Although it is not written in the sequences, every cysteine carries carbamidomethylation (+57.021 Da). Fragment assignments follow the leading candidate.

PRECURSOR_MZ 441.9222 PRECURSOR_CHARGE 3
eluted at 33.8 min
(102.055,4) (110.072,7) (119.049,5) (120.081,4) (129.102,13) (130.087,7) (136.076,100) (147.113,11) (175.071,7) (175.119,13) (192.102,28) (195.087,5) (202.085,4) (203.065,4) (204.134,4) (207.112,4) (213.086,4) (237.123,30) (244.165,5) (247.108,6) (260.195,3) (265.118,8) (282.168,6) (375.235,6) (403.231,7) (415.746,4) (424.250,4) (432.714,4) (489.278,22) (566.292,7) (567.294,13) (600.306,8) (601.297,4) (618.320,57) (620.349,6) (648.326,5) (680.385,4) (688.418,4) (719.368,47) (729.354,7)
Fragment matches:
* 136.076 = imm. Y
* 175.119 = y1
* 110.072 = imm. H
* 620.349 = y5
* 282.168 = y4++
* 415.746 = y7++
Top candidate: IHKDPLGPYKR [0.90]
Mods: none
Calculated mass: 1322.7459 Da
Mass error: -0.9 ppm
Share of listed intensity explained: 28%
Backbone bonds with an ion: 4 of 10
Protein: CD48 antigen (Cd48, P18181)
Protein positions: 43-53
Taxon: Mus musculus
Order not shown by the fragments: I1-D4, P5-L6, P8-K10

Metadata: The sample was obtained from Mus musculus. Enzymatic digestion was performed using trypsin.